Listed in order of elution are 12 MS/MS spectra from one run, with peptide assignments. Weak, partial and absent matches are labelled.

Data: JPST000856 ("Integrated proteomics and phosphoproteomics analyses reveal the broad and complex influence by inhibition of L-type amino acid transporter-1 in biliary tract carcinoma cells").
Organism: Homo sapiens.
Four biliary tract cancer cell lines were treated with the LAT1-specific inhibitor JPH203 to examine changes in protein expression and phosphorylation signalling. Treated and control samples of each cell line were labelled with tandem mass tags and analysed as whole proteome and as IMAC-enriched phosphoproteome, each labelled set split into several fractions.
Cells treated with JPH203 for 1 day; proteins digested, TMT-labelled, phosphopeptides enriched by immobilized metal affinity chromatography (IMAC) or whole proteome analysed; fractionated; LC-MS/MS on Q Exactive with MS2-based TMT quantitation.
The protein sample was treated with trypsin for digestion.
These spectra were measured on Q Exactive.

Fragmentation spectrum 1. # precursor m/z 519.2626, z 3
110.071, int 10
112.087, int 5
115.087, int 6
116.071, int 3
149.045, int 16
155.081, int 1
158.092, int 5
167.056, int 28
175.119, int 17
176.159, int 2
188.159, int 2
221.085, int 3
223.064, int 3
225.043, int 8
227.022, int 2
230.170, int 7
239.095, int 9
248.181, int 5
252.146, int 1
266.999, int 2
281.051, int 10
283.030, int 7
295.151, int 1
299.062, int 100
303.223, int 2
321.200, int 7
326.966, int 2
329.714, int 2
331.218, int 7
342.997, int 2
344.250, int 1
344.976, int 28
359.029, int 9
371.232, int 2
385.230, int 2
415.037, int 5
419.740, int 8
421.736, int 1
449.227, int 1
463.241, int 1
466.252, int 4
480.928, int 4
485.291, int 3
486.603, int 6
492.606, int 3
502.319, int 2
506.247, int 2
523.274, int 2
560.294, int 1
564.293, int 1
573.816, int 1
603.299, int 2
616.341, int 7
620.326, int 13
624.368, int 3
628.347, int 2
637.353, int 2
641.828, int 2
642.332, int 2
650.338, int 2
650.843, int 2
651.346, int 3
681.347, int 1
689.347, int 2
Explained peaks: y1 +R 175.119; y4 +PGH 466.252; y5 +G 523.274; y6 +P 620.326; b1 +[+229.1629]-T 331.218; b3 +PG 485.291; b4²⁺ +R 321.200; b5²⁺ +Q 385.230; y1-NH3 158.092; y2-NH3 295.151; y4-NH3 449.227; y5-NH3 506.247; y6-NH3 603.299; y7-H3PO4 689.347; y11-H3PO4²⁺ 564.293; b4-NH3 624.368; b6-H3PO4²⁺ 419.740; b10-H3PO4²⁺ 573.816; a1 303.223; parent-H3PO4³⁺ 486.603; Imm-H 110.071; Imm-R-NH3 112.087; intact tag 230.170
Peptide: [+229.1629]-TPGRQS[+79.9663]PGPGHR
Reliability: firm
Lower-ranked matches: nothing close

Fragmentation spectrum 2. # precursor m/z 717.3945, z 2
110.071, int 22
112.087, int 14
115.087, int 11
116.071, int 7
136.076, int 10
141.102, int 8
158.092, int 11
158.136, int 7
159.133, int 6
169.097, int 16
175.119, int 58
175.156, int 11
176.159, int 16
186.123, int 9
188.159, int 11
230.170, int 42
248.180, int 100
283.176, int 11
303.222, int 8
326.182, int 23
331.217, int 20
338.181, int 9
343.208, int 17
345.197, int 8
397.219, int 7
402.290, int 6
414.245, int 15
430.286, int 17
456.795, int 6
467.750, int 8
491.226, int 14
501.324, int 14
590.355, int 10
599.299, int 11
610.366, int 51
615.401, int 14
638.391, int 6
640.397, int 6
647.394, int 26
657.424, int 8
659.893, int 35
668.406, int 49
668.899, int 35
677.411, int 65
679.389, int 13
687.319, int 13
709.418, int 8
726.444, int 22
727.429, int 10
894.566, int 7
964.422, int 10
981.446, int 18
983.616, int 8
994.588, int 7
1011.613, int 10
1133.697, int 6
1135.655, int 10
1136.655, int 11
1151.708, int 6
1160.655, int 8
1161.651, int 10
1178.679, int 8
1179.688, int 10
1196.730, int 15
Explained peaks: y1 +R 175.119; y3 +PA 343.208; y4 +A 414.245; y6 +PV 610.366; b1 +[+229.1629]-T 331.217; b2 +V 430.286; b3 +A 501.324; b4 +R 657.424; y1-NH3 158.092; y3-NH3 326.182; y4-NH3 397.219; y7-H3PO4 679.389; b4-NH3 640.397; b5-H3PO4 726.444; a1 303.222; a2 402.290; parent-H3PO4²⁺ 668.406; Imm-R-NH3 112.087; intact tag 230.170
Peptide: [+229.1629]-TVARS[+79.9663]PVAPAR
Reliability: firm
Lower-ranked matches: nothing close

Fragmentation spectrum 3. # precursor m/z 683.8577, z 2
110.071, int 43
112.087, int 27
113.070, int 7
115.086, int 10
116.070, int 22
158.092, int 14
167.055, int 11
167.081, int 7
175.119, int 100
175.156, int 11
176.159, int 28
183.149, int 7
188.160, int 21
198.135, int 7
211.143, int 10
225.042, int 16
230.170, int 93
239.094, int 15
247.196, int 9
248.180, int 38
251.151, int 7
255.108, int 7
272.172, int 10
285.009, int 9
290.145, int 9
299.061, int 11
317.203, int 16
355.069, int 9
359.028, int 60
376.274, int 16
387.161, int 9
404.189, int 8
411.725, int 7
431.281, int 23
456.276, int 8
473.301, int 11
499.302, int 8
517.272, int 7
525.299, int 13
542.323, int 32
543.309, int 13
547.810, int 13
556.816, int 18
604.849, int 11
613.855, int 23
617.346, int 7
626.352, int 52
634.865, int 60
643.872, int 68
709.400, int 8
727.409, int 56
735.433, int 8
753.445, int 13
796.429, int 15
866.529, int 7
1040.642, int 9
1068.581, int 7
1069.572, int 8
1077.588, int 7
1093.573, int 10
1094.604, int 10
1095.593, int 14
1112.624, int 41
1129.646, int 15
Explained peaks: y1 +R 175.119; y2 +D 290.145; y3 +N 404.189; y4 +L 517.272; y6 +PL 727.409; b1 +[+229.1629]-S 317.203; b2 +R 473.301; y1-NH3 158.092; y3-NH3 387.161; y6-H2O 709.400; y7-H3PO4 796.429; b2-NH3 456.276; b3-H3PO4 542.323; b8-H3PO4²⁺ 547.810; parent-H3PO4²⁺ 634.865; Imm-R-NH3 112.087; intact tag 230.170
Peptide: [+229.1629]-SRS[+79.9663]PLLNDR
Reliability: firm
Lower-ranked matches: nothing close

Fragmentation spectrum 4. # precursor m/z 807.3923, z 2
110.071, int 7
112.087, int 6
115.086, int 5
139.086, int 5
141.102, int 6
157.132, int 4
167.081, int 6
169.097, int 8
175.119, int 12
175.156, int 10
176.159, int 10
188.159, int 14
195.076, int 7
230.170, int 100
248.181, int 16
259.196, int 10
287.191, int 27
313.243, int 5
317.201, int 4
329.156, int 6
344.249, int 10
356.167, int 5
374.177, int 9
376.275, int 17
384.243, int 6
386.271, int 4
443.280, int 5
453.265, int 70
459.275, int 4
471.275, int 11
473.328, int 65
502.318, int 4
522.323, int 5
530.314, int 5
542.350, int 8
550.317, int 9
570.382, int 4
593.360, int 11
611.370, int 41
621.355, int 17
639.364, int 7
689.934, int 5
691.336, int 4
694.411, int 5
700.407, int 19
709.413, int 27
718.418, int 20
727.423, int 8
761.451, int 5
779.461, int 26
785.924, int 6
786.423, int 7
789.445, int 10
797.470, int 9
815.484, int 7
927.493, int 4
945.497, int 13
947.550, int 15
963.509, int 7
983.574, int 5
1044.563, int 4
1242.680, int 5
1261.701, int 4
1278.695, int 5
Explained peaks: y1 +K[+229.1629] 376.275; y2 +P 473.328; b1 +[+229.1629]-G 287.191; b2 +P 384.243; y3-H3PO4 542.350; y5-H3PO4 700.407; y6-H3PO4 797.470; b3-H3PO4 453.265; b4-H3PO4 550.317; b5-H3PO4 621.355; b6-H3PO4 718.418; b7-H3PO4 789.445; a1 259.196; intact tag 230.170
Peptide: [+229.1629]-GPS[+79.9663]PAPASS[+79.9663]PK[+229.1629]
Reliability: good
Lower-ranked matches: nothing close

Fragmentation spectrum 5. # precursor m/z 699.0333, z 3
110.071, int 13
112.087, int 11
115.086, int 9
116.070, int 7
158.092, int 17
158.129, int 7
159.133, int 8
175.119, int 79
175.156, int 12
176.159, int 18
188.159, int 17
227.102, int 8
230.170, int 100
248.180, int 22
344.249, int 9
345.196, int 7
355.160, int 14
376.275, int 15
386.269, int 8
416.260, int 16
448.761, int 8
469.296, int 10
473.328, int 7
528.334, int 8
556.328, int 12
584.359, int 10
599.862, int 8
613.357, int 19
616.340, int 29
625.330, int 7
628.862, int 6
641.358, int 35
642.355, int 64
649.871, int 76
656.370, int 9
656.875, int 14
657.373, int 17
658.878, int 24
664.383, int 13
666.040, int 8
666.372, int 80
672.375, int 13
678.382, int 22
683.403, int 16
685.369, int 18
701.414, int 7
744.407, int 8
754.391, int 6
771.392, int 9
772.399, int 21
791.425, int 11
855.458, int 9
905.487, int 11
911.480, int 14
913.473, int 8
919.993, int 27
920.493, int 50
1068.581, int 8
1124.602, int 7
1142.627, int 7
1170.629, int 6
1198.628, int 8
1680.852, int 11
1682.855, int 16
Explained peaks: y1 +R 175.119; y3 +QL 416.260; y5 +PE 642.355; y6 +E 771.392; y8²⁺ +PK[+229.1629] 613.357; y9²⁺ +S 656.875; y1-NH3 158.092; y5-NH3 625.330; b2-H3PO4 469.296; b3-H3PO4 556.328; b4-H3PO4 685.369; b5-H3PO4 772.399; b8-H3PO4²⁺ 678.382; b10-H3PO4²⁺ 791.425; b11-H3PO4²⁺ 855.458; parent-H3PO4³⁺ 666.372; internal PEQ 355.160; internal PK[+229.1629]E 584.359; Imm-R-NH3 112.087; intact tag 230.170; y9²⁺ isotope 657.373
Peptide: [+42.0106]-S[+79.9663]K[+229.1629]SESPK[+229.1629]EPEQLR
Reliability: fair
Lower-ranked matches: [+42.0106]-SK[+229.1629]S[+79.9663]ESPK[+229.1629]EPEQLR (speculative)
Too few site-determining ions to place the modification firmly.

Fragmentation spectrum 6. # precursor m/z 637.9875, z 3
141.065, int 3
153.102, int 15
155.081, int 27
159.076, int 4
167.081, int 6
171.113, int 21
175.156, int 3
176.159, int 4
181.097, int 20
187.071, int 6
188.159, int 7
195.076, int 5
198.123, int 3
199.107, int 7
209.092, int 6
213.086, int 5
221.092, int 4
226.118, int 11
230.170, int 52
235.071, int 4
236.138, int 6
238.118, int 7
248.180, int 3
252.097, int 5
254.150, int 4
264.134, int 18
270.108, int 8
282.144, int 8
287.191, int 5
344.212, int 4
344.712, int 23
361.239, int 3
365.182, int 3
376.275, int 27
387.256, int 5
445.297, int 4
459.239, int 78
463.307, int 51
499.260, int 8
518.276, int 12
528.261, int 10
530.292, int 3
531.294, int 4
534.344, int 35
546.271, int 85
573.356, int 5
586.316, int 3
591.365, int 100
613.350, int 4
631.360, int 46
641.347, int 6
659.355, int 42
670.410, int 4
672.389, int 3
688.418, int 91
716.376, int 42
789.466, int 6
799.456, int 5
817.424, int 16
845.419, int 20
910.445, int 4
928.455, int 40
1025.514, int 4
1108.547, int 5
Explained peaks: y1 +K[+229.1629] 376.275; y2 +S 463.307; y3 +A 534.344; y4 +G 591.365; y5 +P 688.418; y5²⁺ 344.712; y6 +T 789.466; b1 +[+229.1629]-G 287.191; b2 +G 344.212; b3 +D 459.239; b4 +S 546.271; b5 +I 659.355; b6 +G 716.376; b7 +E 845.419; y2-H2O 445.297; y4-H2O 573.356; y5-H2O 670.410; b4-H2O 528.261; b5-H2O 641.347; b8-H3PO4 928.455; b9-H3PO4 1025.514; a4 518.276; a5 631.360; a7 817.424; internal AS-H2O 141.065; internal PG 155.081; internal AS 159.076; internal IG 171.113; internal PT-H2O 181.097; internal GE 187.071; internal PT 199.107; internal PGA 226.118; intact tag 230.170
Peptide: [+229.1629]-GGDSIGET[+79.9663]PTPGASK[+229.1629]
Reliability: firm
Lower-ranked matches: nothing close

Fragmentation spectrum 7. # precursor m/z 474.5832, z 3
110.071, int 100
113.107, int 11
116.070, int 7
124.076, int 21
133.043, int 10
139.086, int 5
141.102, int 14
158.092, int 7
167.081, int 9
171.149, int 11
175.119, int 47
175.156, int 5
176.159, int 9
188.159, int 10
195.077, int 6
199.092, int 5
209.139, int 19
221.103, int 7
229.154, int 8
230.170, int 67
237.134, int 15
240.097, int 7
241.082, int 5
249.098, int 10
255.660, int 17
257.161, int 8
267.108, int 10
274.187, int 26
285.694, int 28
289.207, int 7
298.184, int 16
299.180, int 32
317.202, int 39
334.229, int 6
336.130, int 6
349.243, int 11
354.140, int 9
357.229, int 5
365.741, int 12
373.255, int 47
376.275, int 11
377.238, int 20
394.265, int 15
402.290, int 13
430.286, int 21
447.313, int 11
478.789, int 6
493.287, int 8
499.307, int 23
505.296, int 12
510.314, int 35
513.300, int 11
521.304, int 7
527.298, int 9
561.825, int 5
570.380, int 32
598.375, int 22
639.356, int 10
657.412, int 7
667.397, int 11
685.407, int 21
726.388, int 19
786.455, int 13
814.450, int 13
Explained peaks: y1 +R 175.119; y2 +V 274.187; y3 +V 373.255; y4 +H 510.314; y4²⁺ 255.660; y5 +E 639.356; y6 +S 726.388; b1 +[+229.1629]-S 317.202; b2 +I 430.286; y1-NH3 158.092; y2-NH3 257.161; y4-NH3 493.287; b3-H3PO4 499.307; b4-H3PO4 598.375; b5-H3PO4 685.407; b6-H3PO4 814.450; a1 289.207; a2 402.290; internal HV-CO 209.139; internal HV 237.134; internal EH-H2O 249.098; internal EH 267.108; internal SEH-H2O 336.130; internal SEH 354.140; Imm-H 110.071; intact tag 230.170
Peptide: [+229.1629]-SIS[+79.9663]VSEHVVR
Reliability: firm
Lower-ranked matches: nothing close

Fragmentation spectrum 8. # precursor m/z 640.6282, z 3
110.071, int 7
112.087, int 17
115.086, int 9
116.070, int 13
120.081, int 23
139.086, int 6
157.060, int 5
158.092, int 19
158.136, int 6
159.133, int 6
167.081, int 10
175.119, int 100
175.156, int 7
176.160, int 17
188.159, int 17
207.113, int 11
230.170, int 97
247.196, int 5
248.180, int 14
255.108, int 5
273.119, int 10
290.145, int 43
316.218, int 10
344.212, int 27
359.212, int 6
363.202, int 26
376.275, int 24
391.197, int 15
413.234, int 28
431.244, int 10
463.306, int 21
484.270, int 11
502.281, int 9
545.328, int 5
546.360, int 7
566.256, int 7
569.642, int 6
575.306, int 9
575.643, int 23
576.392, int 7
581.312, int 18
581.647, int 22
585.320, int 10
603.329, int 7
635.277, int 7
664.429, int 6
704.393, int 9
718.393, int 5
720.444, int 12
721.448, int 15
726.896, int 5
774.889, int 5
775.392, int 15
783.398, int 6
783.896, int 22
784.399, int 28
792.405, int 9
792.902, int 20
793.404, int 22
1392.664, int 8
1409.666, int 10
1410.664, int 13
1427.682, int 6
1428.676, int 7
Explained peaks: y1 +R 175.119; y2 +D 290.145; y4 +FE 566.256; b1 +[+229.1629]-N 344.212; b2 +S 431.244; b3 +A 502.281; y1-NH3 158.092; y2-NH3 273.119; y5-H3PO4 635.277; b2-H2O 413.234; b3-H2O 484.270; b4-H3PO4 585.320; b6-H3PO4²⁺ 545.328; a1 316.218; Imm-R-NH3 112.087; Imm-F 120.081; intact tag 230.170
Peptide: [+229.1629]-NSAT[+79.9663]FK[+229.1629]S[+79.9663]FEDR
Reliability: good
Lower-ranked matches: nothing close

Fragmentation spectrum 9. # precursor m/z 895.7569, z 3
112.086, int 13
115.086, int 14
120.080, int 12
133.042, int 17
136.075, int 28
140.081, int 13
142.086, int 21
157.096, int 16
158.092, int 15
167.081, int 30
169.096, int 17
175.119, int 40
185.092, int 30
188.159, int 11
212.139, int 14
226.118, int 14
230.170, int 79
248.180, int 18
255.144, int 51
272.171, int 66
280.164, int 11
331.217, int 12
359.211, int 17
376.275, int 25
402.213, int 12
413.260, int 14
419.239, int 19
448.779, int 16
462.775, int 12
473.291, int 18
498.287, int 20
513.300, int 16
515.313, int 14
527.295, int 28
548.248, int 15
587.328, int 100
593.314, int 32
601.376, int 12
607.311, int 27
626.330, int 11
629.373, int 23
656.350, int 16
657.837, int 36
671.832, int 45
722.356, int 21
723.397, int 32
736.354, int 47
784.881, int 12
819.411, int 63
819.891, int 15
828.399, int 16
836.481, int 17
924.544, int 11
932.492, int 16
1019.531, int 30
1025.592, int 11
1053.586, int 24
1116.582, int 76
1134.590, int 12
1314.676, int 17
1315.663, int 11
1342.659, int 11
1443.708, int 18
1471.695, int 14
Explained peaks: y1 +R 175.119; y2 +P 272.171; y3 +F 419.239; y5 +PA 587.328; b1 +[+229.1629]-E 359.211; b2 +R 515.313; b6 924.544; b6²⁺ 462.775; b7 +E 1053.586; b7²⁺ 527.295; b8²⁺ +C[+57.0215] 607.311; b9 +E 1342.659; b9²⁺ 671.832; b10 +E 1471.695; b10²⁺ 736.354; b11²⁺ +P 784.881; b12²⁺ +S 828.399; y1-NH3 158.092; y2-NH3 255.144; y3-NH3 402.213; y6-H3PO4 656.350; y7-H3PO4 819.411; y8-H3PO4 932.492; y9-H3PO4 1019.531; y10-H3PO4 1116.582; b2-NH3 498.287; b4-NH3 723.397; b5-NH3 836.481; a1 331.217; a7 1025.592; a10 1443.708; internal PS-CO 157.096; internal PS-H2O 167.081; internal PA 169.096; internal PS 185.092; internal PQ 226.118; Imm-R-NH3 112.086; Imm-F 120.080; Imm-C(cam) 133.042; Imm-Y 136.075; intact tag 230.170
Peptide: [+229.1629]-ERPQLAEC[+57.0215]EEPSIYS[+79.9663]PAFPR
Reliability: firm
Lower-ranked matches: nothing close

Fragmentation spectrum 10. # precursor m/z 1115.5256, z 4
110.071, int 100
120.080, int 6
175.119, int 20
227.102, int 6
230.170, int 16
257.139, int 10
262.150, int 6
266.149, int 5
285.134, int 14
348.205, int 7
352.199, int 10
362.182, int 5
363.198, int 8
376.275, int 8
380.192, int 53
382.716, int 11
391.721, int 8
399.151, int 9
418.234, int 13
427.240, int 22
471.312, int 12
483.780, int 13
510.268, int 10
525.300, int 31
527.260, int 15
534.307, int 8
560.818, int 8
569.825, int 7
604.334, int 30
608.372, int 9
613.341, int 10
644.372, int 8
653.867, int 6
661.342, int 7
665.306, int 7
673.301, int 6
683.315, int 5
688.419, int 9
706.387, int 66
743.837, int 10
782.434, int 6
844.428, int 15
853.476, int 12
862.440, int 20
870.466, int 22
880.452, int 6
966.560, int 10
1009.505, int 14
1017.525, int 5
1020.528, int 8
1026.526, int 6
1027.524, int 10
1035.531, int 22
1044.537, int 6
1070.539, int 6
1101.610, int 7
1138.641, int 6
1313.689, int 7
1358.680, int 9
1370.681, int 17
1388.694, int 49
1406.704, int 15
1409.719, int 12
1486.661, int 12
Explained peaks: y1 +R 175.119; y6 644.372; y8 +PE 870.466; y10 +AE 1070.539; y13 +PEL 1409.719; b2 +[+229.1629]-LQ 471.312; b3 +H 608.372; b4²⁺ +S 348.205; b5 +S 782.434; b5²⁺ 391.721; b6 +A 853.476; b6²⁺ 427.240; b7 +L 966.560; b7²⁺ 483.780; b8²⁺ +T 534.307; b9 +A 1138.641; b9²⁺ 569.825; y10-NH3²⁺ 527.260; y20-H3PO4²⁺ 1044.537; b5-H2O²⁺ 382.716; b6-H2O²⁺ 418.234; b8-H2O²⁺ 525.300; b9-H2O²⁺ 560.818; b10-H3PO4²⁺ 604.334; b11-H3PO4²⁺ 653.867; internal PE 227.102; internal PGED 399.151; Imm-H 110.071; intact tag 230.170
Peptide: [+229.1629]-LQHSSALTAS[+79.9663]VEEGGVPGEDPSSRPAT[+79.9663]PELAEPESAPTLR
Reliability: tentative
Lower-ranked matches: [+229.1629]-LQHSSALTAS[+79.9663]VEEGGVPGEDPSS[+79.9663]RPATPELAEPESAPTLR (speculative); [+229.1629]-LQHSSALTAS[+79.9663]VEEGGVPGEDPS[+79.9663]SRPATPELAEPESAPTLR (speculative)
Too few site-determining ions to place the modification firmly.

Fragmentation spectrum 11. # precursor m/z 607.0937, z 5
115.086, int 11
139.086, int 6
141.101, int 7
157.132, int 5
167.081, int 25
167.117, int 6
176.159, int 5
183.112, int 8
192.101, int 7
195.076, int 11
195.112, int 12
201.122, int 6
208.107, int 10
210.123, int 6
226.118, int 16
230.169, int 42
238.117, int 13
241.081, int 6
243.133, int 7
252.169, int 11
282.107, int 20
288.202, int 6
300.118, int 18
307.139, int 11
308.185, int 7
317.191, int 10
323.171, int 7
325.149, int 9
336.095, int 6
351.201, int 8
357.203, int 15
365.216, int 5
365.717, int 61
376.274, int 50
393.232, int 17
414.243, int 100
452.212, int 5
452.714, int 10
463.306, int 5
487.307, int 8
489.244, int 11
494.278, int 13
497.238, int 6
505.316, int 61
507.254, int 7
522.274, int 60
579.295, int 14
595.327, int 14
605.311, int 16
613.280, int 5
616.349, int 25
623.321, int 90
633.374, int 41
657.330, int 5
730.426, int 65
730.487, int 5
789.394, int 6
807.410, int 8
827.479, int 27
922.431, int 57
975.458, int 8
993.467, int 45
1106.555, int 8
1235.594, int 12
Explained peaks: y1 +K[+229.1629] 376.274; y2 +E 505.316; y3 +Q 633.374; y3²⁺ 317.191; y4 +P 730.426; y4²⁺ 365.717; y5 +P 827.479; y5²⁺ 414.243; b1 +[+229.1629]-Y 393.232; b2 +E 522.274; b3 +T 623.321; b5 +PS 807.410; b6 +D 922.431; b7 +A 993.467; b8 +I 1106.555; b9 +E 1235.594; y2-H2O 487.307; y3-NH3 616.349; y3-H2O²⁺ 308.185; y4-NH3²⁺ 357.203; b3-H2O 605.311; b5-H2O 789.394; b7-H2O 975.458; a2 494.278; a3 595.327; internal PP-CO 167.117; internal PP 195.112; internal PQ 226.118; internal IE 243.133; internal PSD-H2O 282.107; internal PSD 300.118; internal PPQ 323.171; internal S[+79.9663]PA 336.095; internal PPQE 452.212; internal PSDAIE 613.280; intact tag 230.169
Peptide: [+229.1629]-YETPSDAIEVIS[+79.9663]PASS[+79.9663]PAPPQEK[+229.1629]
Reliability: tentative
Lower-ranked matches: [+229.1629]-YETPSDAIEVIS[+79.9663]PAS[+79.9663]SPAPPQEK[+229.1629] (speculative); [+229.1629]-YETPSDAIEVISPAS[+79.9663]S[+79.9663]PAPPQEK[+229.1629] (speculative)
Too few site-determining ions to place the modification firmly.

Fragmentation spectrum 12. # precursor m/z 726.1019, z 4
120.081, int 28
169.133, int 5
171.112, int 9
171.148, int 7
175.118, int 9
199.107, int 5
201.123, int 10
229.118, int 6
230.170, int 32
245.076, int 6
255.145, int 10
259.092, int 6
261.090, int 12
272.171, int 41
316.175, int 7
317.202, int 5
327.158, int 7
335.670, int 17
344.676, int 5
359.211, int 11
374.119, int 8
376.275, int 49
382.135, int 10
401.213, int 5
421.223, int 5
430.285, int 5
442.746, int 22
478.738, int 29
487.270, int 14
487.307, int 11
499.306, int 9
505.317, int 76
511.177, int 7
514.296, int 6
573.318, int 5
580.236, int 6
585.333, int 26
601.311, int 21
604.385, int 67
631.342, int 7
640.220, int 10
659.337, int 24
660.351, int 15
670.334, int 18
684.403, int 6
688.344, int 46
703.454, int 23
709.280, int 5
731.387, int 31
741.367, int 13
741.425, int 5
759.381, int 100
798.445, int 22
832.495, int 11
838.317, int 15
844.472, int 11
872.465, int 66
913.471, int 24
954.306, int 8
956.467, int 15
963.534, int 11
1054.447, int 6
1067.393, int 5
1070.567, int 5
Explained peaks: y1 +K[+229.1629] 376.275; y2 +E 505.317; y3 +V 604.385; y4 +V 703.454; y5 +E 832.495; y6 +M 963.534; b1 +[+229.1629]-E 359.211; b2 +Q 487.270; b3 +N 601.311; b4 +S 688.344; b5 +A 759.381; b6 +L 872.465; b8 +PT 1070.567; y2-H2O 487.307; y9-NH3²⁺ 659.337; b4-H2O 670.334; b5-H2O 741.367; a3 573.318; a4 660.351; a5 731.387; a6 844.472; internal PT-CO 171.112; internal PT 199.107; internal EV-CO 201.123; internal EV 229.118; internal DE 245.076; internal EE 259.092; internal ME 261.090; internal DEE 374.119; intact tag 230.170
Peptide: [+229.1629]-EQNSALPTSS[+79.9663]QDEELMEVVEK[+229.1629]
Reliability: tentative
Lower-ranked matches: [+229.1629]-EQNSALPTS[+79.9663]SQDEELMEVVEK[+229.1629] (tentative); [+229.1629]-EQNSALPT[+79.9663]SSQDEELMEVVEK[+229.1629] (speculative)
Too few site-determining ions to place the modification firmly.